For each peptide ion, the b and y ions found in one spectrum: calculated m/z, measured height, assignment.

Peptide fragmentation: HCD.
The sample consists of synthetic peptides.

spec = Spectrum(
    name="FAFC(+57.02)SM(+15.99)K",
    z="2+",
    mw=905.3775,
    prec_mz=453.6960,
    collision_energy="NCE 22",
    data=[(147.11, 2, "y1"), (219.11, 53, "b2"), (344.64, 23, "y5²⁺"), (366.18, 4, "b3"), (380.16, 3, "y6²⁺"), (381.18, 6, "y3"), (526.21, 1, "b4"), (541.21, 20, "y4"), (688.28, 100, "y5"), (759.32, 30, "y6")]
)

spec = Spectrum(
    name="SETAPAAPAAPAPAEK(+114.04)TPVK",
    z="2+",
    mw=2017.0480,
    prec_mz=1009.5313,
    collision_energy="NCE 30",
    data=[(147.11, 2, "y1"), (217.08, 9, "b2"), (318.13, 15, "b3"), (343.23, 8, "y3"), (389.17, 11, "b4"), (444.28, 4, "y4"), (486.22, 3, "b5"), (557.26, 13, "b6"), (576.32, 10, "y10²⁺"), (611.84, 5, "y11²⁺"), (628.29, 25, "b7"), (647.36, 3, "y12²⁺"), (686.42, 7, "y5"), (695.89, 29, "y13²⁺"), (725.35, 2, "b8"), (731.41, 11, "y14²⁺"), (796.38, 3, "b9"), (815.46, 32, "y6"), (850.97, 3, "y17²⁺"), (867.42, 5, "b10"), (983.55, 29, "y8"), (1054.59, 4, "y9"), (1151.64, 83, "y10"), (1222.68, 15, "y11"), (1293.72, 6, "y12"), (1390.77, 100, "y13"), (1461.81, 8, "y14"), (1532.84, 3, "y15"), (1629.90, 11, "y16")]
)

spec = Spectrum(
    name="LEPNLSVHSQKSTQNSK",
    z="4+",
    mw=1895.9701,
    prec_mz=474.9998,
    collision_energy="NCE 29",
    data=[(147.11, 8, "y1"), (234.14, 3, "y2"), (243.13, 30, "b2"), (348.19, 2, "y3"), (382.20, 2, "y10³⁺"), (396.71, 1, "y7²⁺"), (415.22, 3, "y11³⁺"), (444.23, 3, "y12³⁺"), (454.23, 3, "b4"), (460.74, 1, "y8²⁺"), (474.58, 11, "b13³⁺"), (476.25, 2, "y4"), (481.92, 2, "y13³⁺"), (504.26, 9, "y9²⁺"), (519.94, 3, "y14³⁺"), (552.29, 100, "y15³⁺"), (553.29, 10, "b10²⁺"), (555.28, 2, "b15³⁺"), (567.31, 2, "b5"), (572.79, 10, "y10²⁺"), (577.29, 5, "y5"), (584.30, 2, "b16³⁺"), (622.32, 6, "y11²⁺"), (664.33, 12, "y6"), (665.84, 25, "y12²⁺"), (722.38, 27, "y13²⁺"), (779.40, 36, "y14²⁺"), (792.42, 5, "y7"), (920.48, 1, "y8"), (1007.51, 4, "y9"), (1144.57, 2, "y10")]
)

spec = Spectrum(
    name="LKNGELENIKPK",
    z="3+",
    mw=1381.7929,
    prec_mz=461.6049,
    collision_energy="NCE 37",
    data=[(147.11, 19, "y1"), (242.19, 10, "b2"), (244.17, 100, "y2"), (271.65, 1, "b5²⁺"), (300.20, 1, "y5²⁺"), (356.23, 13, "b3"), (372.26, 38, "y3"), (413.25, 5, "b4"), (421.26, 2, "y7²⁺"), (485.34, 13, "y4"), (506.28, 1, "b9²⁺"), (514.29, 8, "y9²⁺"), (542.29, 33, "b5"), (599.39, 22, "y5"), (655.38, 16, "b6"), (728.43, 13, "y6"), (784.42, 5, "b7"), (841.51, 4, "y7"), (898.46, 3, "b8"), (970.56, 1, "y8"), (1027.58, 3, "y9")]
)

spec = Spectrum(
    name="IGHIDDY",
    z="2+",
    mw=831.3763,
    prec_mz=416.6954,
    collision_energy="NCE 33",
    data=[(182.08, 59, "y1"), (268.64, 4, "b5²⁺"), (297.11, 9, "y2"), (308.17, 100, "b3"), (326.16, 5, "b6²⁺"), (421.26, 10, "b4"), (536.28, 16, "b5"), (651.31, 25, "b6"), (662.28, 1, "y5"), (719.30, 8, "y6")]
)

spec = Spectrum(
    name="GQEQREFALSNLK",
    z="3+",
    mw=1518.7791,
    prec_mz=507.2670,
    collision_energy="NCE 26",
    data=[(147.11, 3, "y1"), (186.09, 18, "b2"), (260.20, 2, "y2"), (287.68, 2, "y5²⁺"), (315.13, 2, "b3"), (364.67, 1, "b6²⁺"), (374.24, 2, "y3"), (438.20, 1, "b7²⁺"), (461.27, 16, "y4"), (473.72, 2, "b8²⁺"), (539.31, 7, "y9²⁺"), (574.36, 22, "y5"), (603.34, 22, "y10²⁺"), (645.39, 22, "y6"), (667.86, 100, "y11²⁺"), (728.33, 4, "b6"), (792.46, 5, "y7"), (875.40, 2, "b7"), (921.50, 1, "y8"), (946.44, 3, "b8")]
)

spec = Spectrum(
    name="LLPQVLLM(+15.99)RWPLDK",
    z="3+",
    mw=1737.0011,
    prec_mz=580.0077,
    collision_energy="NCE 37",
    data=[(147.11, 75, "y1"), (227.18, 68, "b2"), (262.14, 100, "y2"), (375.22, 14, "y3"), (472.28, 86, "y4"), (481.25, 4, "y7²⁺"), (537.79, 18, "y8²⁺"), (551.36, 11, "b5"), (594.33, 36, "y9²⁺"), (643.87, 50, "y10²⁺"), (658.36, 18, "y5"), (707.90, 36, "y11²⁺"), (756.42, 32, "y12²⁺"), (814.46, 21, "y6"), (961.49, 14, "y7"), (1074.58, 25, "y8"), (1187.66, 32, "y9"), (1286.73, 14, "y10")]
)

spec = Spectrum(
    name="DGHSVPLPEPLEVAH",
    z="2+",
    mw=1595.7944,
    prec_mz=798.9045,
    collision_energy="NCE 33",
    data=[(156.08, 100, "y1"), (227.11, 12, "y2"), (310.11, 21, "b3"), (326.18, 5, "y3"), (397.15, 25, "b4"), (455.22, 3, "y4"), (496.22, 17, "b5"), (568.31, 2, "y5"), (665.36, 20, "y6"), (706.35, 4, "b7"), (891.46, 12, "y8"), (932.45, 3, "b9"), (1101.59, 18, "y10")]
)

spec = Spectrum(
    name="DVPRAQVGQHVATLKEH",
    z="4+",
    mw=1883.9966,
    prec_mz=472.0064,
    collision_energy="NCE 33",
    data=[(156.08, 85, "y1"), (215.10, 24, "b2"), (285.12, 12, "y2"), (349.70, 1, "y6²⁺"), (399.23, 2, "y7²⁺"), (413.21, 8, "y3"), (467.76, 12, "y8²⁺"), (468.26, 7, "b4"), (526.30, 4, "y4"), (557.64, 100, "y15³⁺"), (560.30, 4, "y10²⁺"), (609.83, 1, "y11²⁺"), (627.35, 7, "y5"), (698.38, 21, "y6"), (797.45, 7, "y7"), (934.51, 1, "y8")]
)